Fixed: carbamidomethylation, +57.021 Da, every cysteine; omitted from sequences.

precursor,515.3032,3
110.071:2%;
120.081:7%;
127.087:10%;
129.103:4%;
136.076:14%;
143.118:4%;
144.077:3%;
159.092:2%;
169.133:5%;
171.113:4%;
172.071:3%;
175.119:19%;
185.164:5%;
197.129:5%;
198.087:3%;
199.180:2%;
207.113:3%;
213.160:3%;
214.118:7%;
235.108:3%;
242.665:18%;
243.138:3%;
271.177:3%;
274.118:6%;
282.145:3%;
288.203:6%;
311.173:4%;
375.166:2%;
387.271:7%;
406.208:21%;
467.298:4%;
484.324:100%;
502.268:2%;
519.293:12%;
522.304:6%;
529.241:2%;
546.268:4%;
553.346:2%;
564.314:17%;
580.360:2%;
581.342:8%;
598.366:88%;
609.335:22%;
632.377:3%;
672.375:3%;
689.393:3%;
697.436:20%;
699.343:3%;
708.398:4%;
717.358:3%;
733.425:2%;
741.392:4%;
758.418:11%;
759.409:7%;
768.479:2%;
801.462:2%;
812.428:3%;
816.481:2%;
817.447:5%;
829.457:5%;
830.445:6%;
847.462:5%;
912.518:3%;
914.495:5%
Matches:
1. YAK(+43.01)ILGSAVNPVLR, leaning, 80%
2. (+43.01)-YAKILGSAVNPVLR, doubtful, 10%
The site of the modification is ambiguous.
Observed mass: 1542.888 Da
Assignments under the best match: 136.076: imm. Y; 143.118: int(LG-CO); 169.133: int(PV-CO); 171.113: int(LG); 175.119: y1; 185.164: int(VL-CO); 197.129: int(PV); 207.113: a2; 213.160: int(VL); 214.118: int(VN); 235.108: b2; 242.665: y4++; 271.177: y2-NH3; 288.203: y2; 311.173: int(VNP); 387.271: y3; 406.208: b3; 467.298: y4-NH3; 484.324: y4; 502.268: b4-NH3; 519.293: b4; 581.342: y5-NH3; 598.366: y5; 632.377: b5; 672.375: b6-NH3; 689.393: b6; 697.436: y6; 758.418: b7-H2O; 759.409: b7-NH3; 768.479: y7; 829.457: b8-H2O; 830.445: b8-NH3; 847.462: b8; 912.518: y9

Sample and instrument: Material from Pseudomonas aeruginosa BWHPSA046 was analysed. Sample details: strain: PAO1; material: total cell lysate; extract: streptavidin enrichment of desthiobiotin-clicked proteins. The sample was digested using trypsin. Spectra were acquired on Q Exactive Plus. Peaks come from MaxQuant's processed lists, in which most multiply charged fragments are given as 1+.